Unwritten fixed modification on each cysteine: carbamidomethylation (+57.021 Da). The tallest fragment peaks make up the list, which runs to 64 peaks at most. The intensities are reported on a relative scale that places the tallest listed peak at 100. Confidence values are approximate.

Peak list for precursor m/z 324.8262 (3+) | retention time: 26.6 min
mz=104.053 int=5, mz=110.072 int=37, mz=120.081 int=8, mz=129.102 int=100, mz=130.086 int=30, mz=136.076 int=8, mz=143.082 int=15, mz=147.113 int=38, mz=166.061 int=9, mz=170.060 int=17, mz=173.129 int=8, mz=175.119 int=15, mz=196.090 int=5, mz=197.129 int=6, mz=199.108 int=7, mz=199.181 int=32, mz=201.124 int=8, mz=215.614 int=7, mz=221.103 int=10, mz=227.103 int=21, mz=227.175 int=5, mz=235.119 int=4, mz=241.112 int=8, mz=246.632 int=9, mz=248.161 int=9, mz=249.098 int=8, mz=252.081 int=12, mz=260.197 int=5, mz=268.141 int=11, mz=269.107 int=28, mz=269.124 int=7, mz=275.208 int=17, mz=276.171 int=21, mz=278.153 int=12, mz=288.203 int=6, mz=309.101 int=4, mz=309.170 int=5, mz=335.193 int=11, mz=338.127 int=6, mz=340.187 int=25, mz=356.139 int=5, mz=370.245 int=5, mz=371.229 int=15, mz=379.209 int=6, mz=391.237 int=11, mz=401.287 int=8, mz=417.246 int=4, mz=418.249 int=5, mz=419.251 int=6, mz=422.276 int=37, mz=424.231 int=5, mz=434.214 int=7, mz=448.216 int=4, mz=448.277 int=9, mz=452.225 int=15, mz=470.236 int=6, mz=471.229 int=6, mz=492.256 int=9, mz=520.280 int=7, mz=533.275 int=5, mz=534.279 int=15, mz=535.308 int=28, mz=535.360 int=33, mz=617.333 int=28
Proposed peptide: SMHPELMK, 99%
Monoisotopic mass: 971.4569 Da
Precursor mass error: -0.1 ppm
Bond coverage: 5 of 7
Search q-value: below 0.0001
Protein's organism: Homo sapiens
Residues whose order the peaks leave open: S1-H3
Peak labels: 104.053 [M immonium]; 110.072 [H immonium]; 129.102 [y1-H2O]; 130.086 [y1-NH3]; 147.113 [y1]; 227.103 [b4++]; 278.153 [y2]; 309.170 [y5++]; 338.127 [b3-H2O]; 340.187 [int PEL]; 356.139 [b3]; 391.237 [y3]; 434.214 [y7-H2O++]; 471.229 [int PELM]; 520.280 [y4]; 617.333 [y5]

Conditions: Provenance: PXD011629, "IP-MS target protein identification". The sample: material: SDS-PAGE gel band of immunoprecipitate; treatment: immunoprecipitation with monoclonal antibody; extract: antibody pull-down, in-gel digest. Cleaved with trypsin. Fragmentation | HCD.